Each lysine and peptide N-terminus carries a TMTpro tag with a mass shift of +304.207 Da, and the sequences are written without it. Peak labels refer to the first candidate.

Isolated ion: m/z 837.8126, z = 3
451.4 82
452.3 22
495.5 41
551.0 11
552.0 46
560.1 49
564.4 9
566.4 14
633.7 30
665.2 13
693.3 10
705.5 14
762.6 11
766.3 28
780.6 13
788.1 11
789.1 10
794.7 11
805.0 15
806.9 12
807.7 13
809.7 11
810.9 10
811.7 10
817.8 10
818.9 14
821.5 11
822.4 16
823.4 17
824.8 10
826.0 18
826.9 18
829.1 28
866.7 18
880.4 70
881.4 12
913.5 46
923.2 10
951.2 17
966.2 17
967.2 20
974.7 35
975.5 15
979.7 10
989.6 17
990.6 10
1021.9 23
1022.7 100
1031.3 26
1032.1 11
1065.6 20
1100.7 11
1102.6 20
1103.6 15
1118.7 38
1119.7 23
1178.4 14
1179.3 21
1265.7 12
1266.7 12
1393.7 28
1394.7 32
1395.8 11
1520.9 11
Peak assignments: {"y1": 451.4, "y2": 564.4, "y7": 1118.7, "y7^2": 560.1, "b7": 989.6, "b7^2": 495.5, "b8": 1102.6, "b8^2": 552.0, "b9": 1265.7, "b10": 1393.7, "b15^2": 974.7, "b16^2": 1031.3, "y7-18": 1100.7, "y9^2 or b4": 705.5, "b13^2 or y12-18^2": 866.7, "y1 iso1": 452.3, "b7 iso1": 990.6, "b8 iso1": 1103.6, "y7 iso1": 1119.7, "b9 iso1": 1266.7}
Suggested sequence: SLAEGNLLYQPQLDTLK (very strong, 99%)
Molecular formula: C101[13C]14H189N23[15N]4O34
Mass error: -3.2 ppm
Explained intensity: 39%
Bonds covered: 6 of 16
Protein: Vacuolar protein sorting-associated protein 37B (VPS37B, Q9H9H4)
Position in protein: 54-70
Organism: Homo sapiens
Neutral mass: 2510.416 Da
Residues whose order the peaks leave open: S1-L7, P11-T15

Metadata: Organism of origin: Homo sapiens. HEK293T cells were subjected to Torin1 treatment or withdrawal of single amino acids, and newly synthesized proteins were labelled with azidohomoalanine, enriched on streptavidin and quantified by TMTpro 16plex. Conditions of this sample: strain: HEK293T; material: cultured cells; extract: AHA-labelled newly synthesized proteins, streptavidin enrichment. The digesting enzyme was trypsin. Spectra were recorded on Orbitrap Fusion Lumos using CID fragmentation. Fragments were measured at unit resolution, so match them within 0.5 m/z.